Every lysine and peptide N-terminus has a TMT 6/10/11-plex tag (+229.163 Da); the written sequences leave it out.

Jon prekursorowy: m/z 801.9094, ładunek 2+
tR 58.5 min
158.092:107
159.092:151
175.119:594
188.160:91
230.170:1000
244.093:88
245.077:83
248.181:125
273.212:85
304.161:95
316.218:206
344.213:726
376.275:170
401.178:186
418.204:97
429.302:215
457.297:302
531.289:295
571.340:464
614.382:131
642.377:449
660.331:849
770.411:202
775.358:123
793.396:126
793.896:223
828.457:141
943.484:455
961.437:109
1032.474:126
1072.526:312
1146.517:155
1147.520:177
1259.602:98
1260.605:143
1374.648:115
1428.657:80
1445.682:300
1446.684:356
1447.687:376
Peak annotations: {"175.12": "y1", "304.16": "y2", "418.20": "y3", "531.29": "y4", "660.33": "y5", "775.36": "y6", "961.44": "y7", "1032.47": "y8", "1146.52": "y9", "1259.60": "y10", "344.21": "b1", "457.30": "b2", "571.34": "b3", "642.38": "b4", "828.46": "b5", "943.48": "b6", "1072.53": "b7", "158.09": "y1-NH3", "401.18": "y3-NH3", "316.22": "a1", "429.30": "a2", "614.38": "a4", "793.40": "prec-NH3^2", "244.09": "NE internal", "245.08": "DE internal", "159.09": "immonium W", "230.17": "cleaved tag", "793.90": "prec-NH3^2 isotope", "1147.52": "y9 isotope", "1260.61": "y10 isotope"}
Likeliest peptide: NLNAWDEINER 99%
Modified residues: only the fixed ones; Calculated mass: 1601.8001 Da; Share of listed intensity explained: 81%; Bond coverage: 10 of 10; Source protein: beta-N-acetylhexosaminidase (Hexo2, Q9W3C4); Protein's organism: Drosophila melanogaster; Observed mass: 1601.804 Da; Order taken from the database: none

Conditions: In terms of species, the sample is from Drosophila melanogaster. Sample details: run type: fraction series; strain: w1118; material: thorax (skeletal muscle), male; mixed conditions: age 1 week and 8 weeks; fraction: 11. Enzyme used for proteolysis: trypsin. MS/MS on Orbitrap Fusion, fragmentation by HCD.